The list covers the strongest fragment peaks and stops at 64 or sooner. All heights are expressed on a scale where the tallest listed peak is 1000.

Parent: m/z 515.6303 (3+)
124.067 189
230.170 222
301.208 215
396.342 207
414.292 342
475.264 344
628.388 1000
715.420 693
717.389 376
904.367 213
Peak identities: 475.264 y4, 717.389 y6 +LE, 301.208 b1 +(tmt)-A, 414.292 b2 +L, 628.388 b4 +VD, 715.420 b5 +S, 230.170 whole tag
Candidate: (tmt)-ALVDSLLEQTAR (99%)
Elemental formula: C64[13C]4H118N17[15N]O22
Share of listed intensity explained: 84%
Cleavages seen: 6 of 11
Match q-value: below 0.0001
Protein match: Tektin (tekt1, A0A0R4IRF0)
Species: Danio rerio
Neutral mass: 1543.869 Da
Residues the ladder does not order: V3-D4, L7-E8, Q9-R12

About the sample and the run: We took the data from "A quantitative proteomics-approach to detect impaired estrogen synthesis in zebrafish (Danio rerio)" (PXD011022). Sample from Danio rerio. Sample details: material: testis; time: 21 days exposure. Enzyme used for proteolysis: trypsin. The instrument in this experiment was Q Exactive.